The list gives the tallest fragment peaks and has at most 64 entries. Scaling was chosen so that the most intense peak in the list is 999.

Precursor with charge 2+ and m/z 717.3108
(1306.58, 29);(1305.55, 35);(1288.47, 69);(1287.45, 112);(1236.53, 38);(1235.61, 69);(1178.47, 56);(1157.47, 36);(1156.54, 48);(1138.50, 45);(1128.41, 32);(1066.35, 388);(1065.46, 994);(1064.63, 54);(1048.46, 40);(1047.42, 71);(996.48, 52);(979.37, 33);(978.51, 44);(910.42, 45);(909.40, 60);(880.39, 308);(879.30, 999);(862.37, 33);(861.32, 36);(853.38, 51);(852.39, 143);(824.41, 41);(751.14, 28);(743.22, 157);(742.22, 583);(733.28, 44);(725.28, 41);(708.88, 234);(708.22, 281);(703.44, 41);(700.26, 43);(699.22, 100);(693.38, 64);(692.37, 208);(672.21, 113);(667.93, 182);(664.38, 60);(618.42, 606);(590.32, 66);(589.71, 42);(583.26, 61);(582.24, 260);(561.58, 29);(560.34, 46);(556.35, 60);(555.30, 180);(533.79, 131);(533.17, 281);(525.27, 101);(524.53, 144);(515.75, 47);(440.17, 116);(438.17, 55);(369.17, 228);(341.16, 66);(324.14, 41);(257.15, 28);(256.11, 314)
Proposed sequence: [Formyl]-AVGIWHC[Carbamidomethyl]GSC[Carbamidomethyl]MK 0.90
PTMs: formylation on the N-terminus, carbamidomethylation on C7 and carbamidomethylation on C10
Elemental formula: C60H92N18O17S3
Precursor mass error: +1.4 ppm
Cleavages seen: 11 of 11
Measured neutral mass: 1432.607 Da
Stretches of unproven order: none
Annotation: 256.11 is b3+ | 341.16 is a4+ | 369.17 is b4+ | 438.17 is y3+ | 440.17 is y7++ | 525.27 is y4+ | 533.17 is y8++ | 555.30 is b5+ | 556.35 is b5+ M+1 | 582.24 is y5+ | 583.26 is y5+ M+1 | 589.71 is y9++ | 618.42 is y10++ | 664.38 is a6+ | 667.93 is y11++ | 692.37 is b6+ | 693.38 is b6+ M+1 | 708.22 is parent-H2O++ | 725.28 is y6-NH3+ | 742.22 is y6+ | 743.22 is y6+ M+1 | 824.41 is a7+ | 852.39 is b7+ | 853.38 is b7+ M+1 | 861.32 is y7-H2O+ | 879.30 is y7+ | 880.39 is y7+ M+1 | 909.40 is b8+ | 978.51 is b9-H2O+ | 979.37 is b9-H2O+ M+1 | 996.48 is b9+ | 1047.42 is y8-H2O+ | 1065.46 is y8+ | 1066.35 is y8+ M+1 | 1138.50 is b10-H2O+ | 1156.54 is b10+ | 1157.47 is b10+ M+1 | 1178.47 is y9+ | 1235.61 is y10+ | 1236.53 is y10+ M+1 | 1287.45 is b11+ | 1288.47 is b11+ M+1

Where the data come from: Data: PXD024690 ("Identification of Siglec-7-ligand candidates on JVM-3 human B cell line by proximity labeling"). Source species: Homo sapiens. Sample details: strain: JVM-3; material: cells; treatment: Siglec-7(R124A)-Fc binding-deficient control bait; extract: streptavidin pull-down of proximity-biotinylated proteins. Digestion: trypsin. Instrument = LTQ Orbitrap Elite; fragmentation = CID. Fragment tolerance: 0.5 m/z.